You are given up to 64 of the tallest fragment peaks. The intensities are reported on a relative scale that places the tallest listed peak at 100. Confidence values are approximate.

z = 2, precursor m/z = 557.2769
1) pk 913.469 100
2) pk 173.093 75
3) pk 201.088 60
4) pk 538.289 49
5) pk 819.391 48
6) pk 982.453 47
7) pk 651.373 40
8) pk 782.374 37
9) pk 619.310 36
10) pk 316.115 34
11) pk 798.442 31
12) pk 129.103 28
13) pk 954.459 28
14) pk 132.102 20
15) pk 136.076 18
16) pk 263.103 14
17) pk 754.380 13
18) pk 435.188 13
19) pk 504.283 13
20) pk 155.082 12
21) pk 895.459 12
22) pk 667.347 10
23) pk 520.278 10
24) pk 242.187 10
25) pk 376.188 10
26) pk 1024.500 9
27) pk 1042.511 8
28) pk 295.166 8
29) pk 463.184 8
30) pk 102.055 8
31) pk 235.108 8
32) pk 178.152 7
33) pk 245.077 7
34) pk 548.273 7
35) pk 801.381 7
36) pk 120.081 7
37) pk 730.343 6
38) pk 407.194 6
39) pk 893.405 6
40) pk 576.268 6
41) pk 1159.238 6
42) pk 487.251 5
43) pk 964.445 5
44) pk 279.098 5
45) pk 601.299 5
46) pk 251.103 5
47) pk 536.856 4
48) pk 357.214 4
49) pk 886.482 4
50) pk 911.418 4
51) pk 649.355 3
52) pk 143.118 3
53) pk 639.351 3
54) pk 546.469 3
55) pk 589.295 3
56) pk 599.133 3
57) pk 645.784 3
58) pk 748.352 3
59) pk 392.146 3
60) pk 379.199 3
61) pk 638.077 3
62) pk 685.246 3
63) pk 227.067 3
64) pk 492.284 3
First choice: AEDFLKDYI, 99%
Modifications: none
Monoisotopic mass: 1112.5390 Da
Error: +0.2 ppm
Share of listed intensity explained: 77%
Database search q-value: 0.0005
From protein: Probable ATP-dependent RNA helicase DDX5 (DDX5, P17844)
Location: 290-298
Organism: Homo sapiens
Neutral mass: 1112.539 Da
Peaks accounted for:
1) pk 913.469 100 <y7>
2) pk 173.093 75 <a2>
3) pk 201.088 60 <b2>
4) pk 538.289 49 <y4>
5) pk 819.391 48 <b7>
6) pk 982.453 47 <b8>
7) pk 651.373 40 <y5>
8) pk 782.374 37 <?>
9) pk 619.310 36 <?>
10) pk 316.115 34 <b3>
11) pk 798.442 31 <y6>
12) pk 129.103 28 <?>
13) pk 954.459 28 <a8>
14) pk 132.102 20 <y1>
15) pk 136.076 18 <imm(Y)>
16) pk 263.103 14 <internal-DF>
17) pk 754.380 13 <?>
18) pk 435.188 13 <a4>
19) pk 504.283 13 <internal-DFLK>
20) pk 155.082 12 <?>
21) pk 895.459 12 <y7-H2O>
22) pk 667.347 10 <?>
23) pk 520.278 10 <y4-H2O>
24) pk 242.187 10 <internal-LK>
25) pk 376.188 10 <internal-DFL>
26) pk 1024.500 9 <y8-H2O>
27) pk 1042.511 8 <y8>
28) pk 295.166 8 <y2>
29) pk 463.184 8 <b4>
30) pk 102.055 8 <imm(E)>
31) pk 235.108 8 <internal-DF-CO>
32) pk 178.152 7 <?>
33) pk 245.077 7 <internal-ED>
34) pk 548.273 7 <precursor-H2O++>
35) pk 801.381 7 <b7-H2O>
36) pk 120.081 7 <imm(F)>
37) pk 730.343 6 <?>
38) pk 407.194 6 <internal-KDY>
39) pk 893.405 6 <?>
40) pk 576.268 6 <b5>
41) pk 1159.238 6 <?>
42) pk 487.251 5 <?>
43) pk 964.445 5 <b8-H2O>
44) pk 279.098 5 <internal-DY>
45) pk 601.299 5 <?>
46) pk 251.103 5 <internal-DY-CO>
47) pk 536.856 4 <?>
48) pk 357.214 4 <internal-LKD>
49) pk 886.482 4 <?>
50) pk 911.418 4 <?>
51) pk 649.355 3 <?>
52) pk 143.118 3 <?>
53) pk 639.351 3 <?>
54) pk 546.469 3 <?>
55) pk 589.295 3 <?>
56) pk 599.133 3 <?>
57) pk 645.784 3 <?>
58) pk 748.352 3 <?>
59) pk 392.146 3 <internal-EDF>
60) pk 379.199 3 <?>
61) pk 638.077 3 <?>
62) pk 685.246 3 <?>
63) pk 227.067 3 <internal-ED-H2O>
64) pk 492.284 3 <?>

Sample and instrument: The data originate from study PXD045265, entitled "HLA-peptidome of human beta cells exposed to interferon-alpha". Origin (species): Homo sapiens. Sample conditions: strain: ECN90 beta-cell line; material: pancreatic beta cells; treatment: interferon-alpha; fraction: odd HPLC fractions pool. There was no protease digestion in this experiment. Source instrument: Q Exactive HF.